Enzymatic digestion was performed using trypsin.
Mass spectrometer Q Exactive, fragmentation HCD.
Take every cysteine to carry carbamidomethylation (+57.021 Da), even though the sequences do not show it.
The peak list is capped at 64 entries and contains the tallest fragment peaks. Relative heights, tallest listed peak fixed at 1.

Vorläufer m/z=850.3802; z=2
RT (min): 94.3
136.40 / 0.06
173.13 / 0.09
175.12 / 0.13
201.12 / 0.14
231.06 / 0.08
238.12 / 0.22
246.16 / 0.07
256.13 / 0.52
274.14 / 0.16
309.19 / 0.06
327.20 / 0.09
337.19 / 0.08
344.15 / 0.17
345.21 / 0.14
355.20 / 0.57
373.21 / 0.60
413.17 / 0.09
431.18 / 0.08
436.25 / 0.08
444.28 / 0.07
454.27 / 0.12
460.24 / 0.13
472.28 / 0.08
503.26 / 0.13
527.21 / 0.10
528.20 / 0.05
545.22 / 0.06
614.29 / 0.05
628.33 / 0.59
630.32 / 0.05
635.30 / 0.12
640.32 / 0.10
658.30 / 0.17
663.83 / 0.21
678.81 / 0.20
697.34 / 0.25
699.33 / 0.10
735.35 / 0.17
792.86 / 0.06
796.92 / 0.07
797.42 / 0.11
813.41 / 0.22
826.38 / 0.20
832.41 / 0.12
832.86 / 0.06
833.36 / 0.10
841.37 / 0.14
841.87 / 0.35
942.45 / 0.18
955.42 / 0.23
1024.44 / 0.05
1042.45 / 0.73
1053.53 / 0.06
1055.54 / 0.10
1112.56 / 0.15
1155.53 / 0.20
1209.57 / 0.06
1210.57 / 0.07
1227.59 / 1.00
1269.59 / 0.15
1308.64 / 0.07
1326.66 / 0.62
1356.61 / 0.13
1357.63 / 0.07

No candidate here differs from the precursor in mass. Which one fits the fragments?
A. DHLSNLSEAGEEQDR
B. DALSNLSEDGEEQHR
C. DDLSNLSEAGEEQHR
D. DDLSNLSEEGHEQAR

D - DDLSNLSEEGHEQAR.

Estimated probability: 99%
Peak identities:
* 175.12 = y1 +R
* 246.16 = y2 +A
* 503.26 = y4 +EQ
* 640.32 = y5 +H
* 697.34 = y6 +G
* 826.38 = y7 +E
* 955.42 = y8 +E
* 1042.45 = y9 +S
* 1155.53 = y10 +L
* 1269.59 = y11 +N
* 635.30 = y11 2+
* 1356.61 = y12 +S
* 678.81 = y12 2+
* 735.35 = y13 2+ +L
* 792.86 = y14 2+ +D
* 231.06 = b2 +DD
* 344.15 = b3 +L
* 431.18 = b4 +S
* 545.22 = b5 +N
* 658.30 = b6 +L
* 1024.44 = y9-H2O
* 413.17 = b4-H2O
* 527.21 = b5-H2O
* 528.20 = b5-NH3
* 841.37 = precursor-H2O 2+
* 841.87 = precursor-NH3 2+
Looks chimeric with: ATTVVDGLEGQPASPEK, charge 2, m/z 849.93; its peaks: b3 274.14, b4 373.21, y4 460.24, b5 472.28, y6 628.33, y8 813.41, y9 942.45, y11 1112.56, y12 1227.59, b14 1326.66